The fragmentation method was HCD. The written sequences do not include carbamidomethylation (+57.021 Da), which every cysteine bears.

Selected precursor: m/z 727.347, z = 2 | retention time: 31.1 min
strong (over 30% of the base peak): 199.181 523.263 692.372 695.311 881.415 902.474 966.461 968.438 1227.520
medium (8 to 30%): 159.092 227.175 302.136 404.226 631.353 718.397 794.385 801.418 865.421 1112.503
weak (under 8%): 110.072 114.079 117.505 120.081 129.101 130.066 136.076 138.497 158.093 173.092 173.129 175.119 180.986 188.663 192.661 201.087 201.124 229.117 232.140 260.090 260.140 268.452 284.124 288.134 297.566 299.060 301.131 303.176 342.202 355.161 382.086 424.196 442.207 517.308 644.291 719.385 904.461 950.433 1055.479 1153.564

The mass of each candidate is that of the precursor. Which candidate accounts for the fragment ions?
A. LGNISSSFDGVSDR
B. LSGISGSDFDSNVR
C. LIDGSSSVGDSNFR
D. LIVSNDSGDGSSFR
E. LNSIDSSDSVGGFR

Which one? C, LIDGSSSVGDSNFR. The counts of b and y ions that match are 1 for A, 2 for B, 11 for C, 3 for D and 1 for E.

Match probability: 99%
Peaks accounted for: y(12)+ = 1227.520, a(2)+ = 199.181, y(9)+ = 968.438, y(6)+ = 695.311, y(8)+ = 881.415, y(4)+ = 523.263, y(11)+ = 1112.503, y(7)+ = 794.385, b(2)+ = 227.175, y(1)+ = 175.119, y(10)+ = 1055.479, y(9)-H2O+ = 950.433, b(3)+ = 342.202, y(1)-NH3+ = 158.093, int(DGS) = 260.090, int(ID) = 229.117, int(ID-CO) = 201.124, immonium F = 120.081